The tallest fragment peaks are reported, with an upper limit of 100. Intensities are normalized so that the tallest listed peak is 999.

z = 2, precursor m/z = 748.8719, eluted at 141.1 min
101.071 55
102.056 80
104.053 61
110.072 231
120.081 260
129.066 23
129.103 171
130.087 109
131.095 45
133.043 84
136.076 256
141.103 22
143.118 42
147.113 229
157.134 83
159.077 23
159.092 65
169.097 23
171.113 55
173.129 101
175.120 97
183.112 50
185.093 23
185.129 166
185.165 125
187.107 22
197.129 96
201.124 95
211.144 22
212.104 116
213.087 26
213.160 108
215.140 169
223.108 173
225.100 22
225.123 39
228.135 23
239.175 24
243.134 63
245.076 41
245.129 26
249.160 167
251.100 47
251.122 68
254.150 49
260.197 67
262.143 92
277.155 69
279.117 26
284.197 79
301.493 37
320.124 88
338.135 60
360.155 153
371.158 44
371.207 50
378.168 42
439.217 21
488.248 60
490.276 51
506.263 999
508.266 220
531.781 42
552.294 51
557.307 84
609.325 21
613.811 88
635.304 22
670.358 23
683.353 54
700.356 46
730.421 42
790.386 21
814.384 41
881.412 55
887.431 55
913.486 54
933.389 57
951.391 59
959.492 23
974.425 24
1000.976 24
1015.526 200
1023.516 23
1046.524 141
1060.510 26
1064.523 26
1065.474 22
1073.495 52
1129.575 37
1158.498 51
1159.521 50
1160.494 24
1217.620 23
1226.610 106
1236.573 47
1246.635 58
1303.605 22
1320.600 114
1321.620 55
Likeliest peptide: SYSISNDIHYGIK
Estimated confidence: high, 85%
Molecular formula: C67H101N17O22
Monoisotopic mass: 1495.7307 Da
Error: -1.0 ppm
Share of listed intensity explained: 21%
Cleavages seen: 7 of 12
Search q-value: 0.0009
Protein: Dynein heavy chain, cytosolic (DYNC1H1, F1NKL4)
Observed mass: 1495.729 Da
Peak labels:
147.113 y1
260.197 y2
730.421 y6
959.492 y8
1046.524 y9
1246.635 y11
251.100 b2
338.135 b3
129.103 y1-H2O
130.087 y1-NH3
320.124 b3-H2O
223.108 a2
110.072 immonium H
136.076 immonium Y

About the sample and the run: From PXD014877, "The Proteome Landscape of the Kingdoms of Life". Sample conditions: organism: Gallus gallus; fraction: high-pH fraction 7. Enzyme: trypsin. The fragmentation method was HCD, and the measurements were made on Q Exactive.